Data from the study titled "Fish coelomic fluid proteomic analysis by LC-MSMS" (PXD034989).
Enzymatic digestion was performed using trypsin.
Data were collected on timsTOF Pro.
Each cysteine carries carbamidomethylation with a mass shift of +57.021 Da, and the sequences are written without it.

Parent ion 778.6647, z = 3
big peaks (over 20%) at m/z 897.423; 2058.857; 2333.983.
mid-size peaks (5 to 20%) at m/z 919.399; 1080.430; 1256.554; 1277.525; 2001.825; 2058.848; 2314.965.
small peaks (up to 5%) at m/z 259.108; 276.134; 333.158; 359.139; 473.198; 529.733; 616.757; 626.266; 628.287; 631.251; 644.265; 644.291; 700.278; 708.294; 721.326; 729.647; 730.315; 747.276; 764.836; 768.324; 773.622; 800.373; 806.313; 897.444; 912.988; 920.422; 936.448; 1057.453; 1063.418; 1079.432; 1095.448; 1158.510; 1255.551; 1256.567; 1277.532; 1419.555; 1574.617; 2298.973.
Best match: FQGPSCEICPTCPGVCAEHK - firm
Chemical formula: C96H148N28O32S4
Mass error: +1.1 ppm
Explained intensity: 66%
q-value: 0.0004
Residues whose order the peaks leave open: F1-Q2, P4-E7, G14-V15, C16-K20
Ions assigned: 259.108 -> b2-NH3 | 276.134 -> b2 | 333.158 -> b3 | 359.139 -> CPT internal | 626.266 -> y5-H2O | 628.287 -> y11++ | 644.291 -> y5 | 708.294 -> y12++ | 747.276 -> PSCEIC internal | 764.836 -> y13++ | 800.373 -> y7 | 806.313 -> b7 | 897.423 -> y8 | 919.399 -> b8 | 1057.453 -> y9 | 1079.432 -> b9 | 1158.510 -> y10 | 1255.551 -> y11 | 1277.532 -> b11 | 1419.555 -> b12-H2O | 1574.617 -> b14-NH3 | 2001.825 -> y17 | 2058.848 -> y18 | 2333.983 -> parent